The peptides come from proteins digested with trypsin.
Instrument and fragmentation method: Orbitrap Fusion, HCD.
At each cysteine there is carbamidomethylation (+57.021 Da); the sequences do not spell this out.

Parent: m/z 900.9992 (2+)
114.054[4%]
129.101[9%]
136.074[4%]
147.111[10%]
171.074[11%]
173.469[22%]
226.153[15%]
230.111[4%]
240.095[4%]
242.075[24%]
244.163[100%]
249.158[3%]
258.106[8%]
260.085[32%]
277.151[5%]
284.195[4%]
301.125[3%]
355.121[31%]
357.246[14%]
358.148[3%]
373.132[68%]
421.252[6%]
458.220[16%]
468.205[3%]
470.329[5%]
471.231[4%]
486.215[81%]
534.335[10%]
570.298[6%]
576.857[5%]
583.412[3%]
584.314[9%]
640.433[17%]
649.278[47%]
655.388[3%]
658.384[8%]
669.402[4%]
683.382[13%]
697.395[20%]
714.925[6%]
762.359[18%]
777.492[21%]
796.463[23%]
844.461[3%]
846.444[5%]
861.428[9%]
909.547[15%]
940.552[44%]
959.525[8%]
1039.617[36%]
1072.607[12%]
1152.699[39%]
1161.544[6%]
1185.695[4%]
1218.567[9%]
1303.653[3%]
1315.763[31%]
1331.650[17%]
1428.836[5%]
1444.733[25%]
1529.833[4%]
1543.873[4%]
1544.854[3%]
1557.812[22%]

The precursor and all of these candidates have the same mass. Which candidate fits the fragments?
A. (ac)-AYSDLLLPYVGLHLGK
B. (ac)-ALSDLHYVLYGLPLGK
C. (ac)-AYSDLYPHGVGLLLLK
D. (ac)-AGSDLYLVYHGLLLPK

(ac)-AGSDLYLVYHGLLLPK, labeled D. b and y ions that find a matching peak: 3 for A, 4 for B, 3 for C and 30 for D.

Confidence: 0.99
Assignments: 114.054 b1 | 129.101 y1-H2O | 136.074 Imm-Y | 147.111 y1 | 171.074 b2 | 226.153 y2-H2O | 230.111 a3 | 240.095 b3-H2O | 242.075 internal GSD-H2O | 244.163 y2 | 249.158 internal LY-CO | 258.106 b3 | 260.085 internal GSD | 277.151 internal LY | 284.195 internal GLL | 301.125 internal YH | 355.121 b4-H2O | 357.246 y3 | 358.148 internal YHG | 373.132 b4 | 421.252 internal HGLL | 458.220 a5 | 468.205 b5-H2O | 470.329 y4 | 471.231 internal YHGL | 486.215 b5 | 576.857 y10++ | 583.412 y5 | 640.433 y6 | 649.278 b6 | 658.384 y11++ | 714.925 y12++ | 762.359 b7 | 777.492 y7 | 844.461 y15++ | 861.428 b8 | 940.552 y8 | 1039.617 y9 | 1152.699 y10 | 1161.544 b10 | 1218.567 b11 | 1303.653 a12 | 1315.763 y11 | 1331.650 b12 | 1428.836 y12 | 1444.733 b13 | 1543.873 y13 | 1557.812 b14